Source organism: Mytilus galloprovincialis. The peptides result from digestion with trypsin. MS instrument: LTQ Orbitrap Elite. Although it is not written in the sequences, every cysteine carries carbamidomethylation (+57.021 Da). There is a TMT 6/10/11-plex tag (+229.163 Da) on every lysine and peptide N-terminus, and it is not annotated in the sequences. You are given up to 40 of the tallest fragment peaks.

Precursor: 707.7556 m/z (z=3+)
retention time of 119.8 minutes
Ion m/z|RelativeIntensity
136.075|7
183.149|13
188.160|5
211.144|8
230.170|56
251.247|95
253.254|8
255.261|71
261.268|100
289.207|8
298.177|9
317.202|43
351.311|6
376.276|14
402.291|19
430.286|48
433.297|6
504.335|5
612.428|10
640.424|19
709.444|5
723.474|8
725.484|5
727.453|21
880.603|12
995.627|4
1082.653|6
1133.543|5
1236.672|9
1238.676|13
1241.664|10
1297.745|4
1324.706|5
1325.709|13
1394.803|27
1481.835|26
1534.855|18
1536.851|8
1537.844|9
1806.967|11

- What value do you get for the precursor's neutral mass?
  A neutral mass of 2120.245 Da follows from (m/z − 1.00728) × 3.

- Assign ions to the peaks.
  {"376.276": "y1", "880.603": "y3", "995.627": "y4", "1082.653": "y5", "1297.745": "y7", "1394.803": "y8", "1481.835": "y9", "317.202": "b1", "430.286": "b2", "640.424": "b4", "727.453": "b5", "1241.664": "b10", "709.444": "b5-H2O", "289.207": "a1", "402.291": "a2", "612.428": "a4", "298.177": "PIS internal", "230.170": "intact tag"}

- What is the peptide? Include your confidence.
  SLPISPNTSDFKK
ID confidence: 99%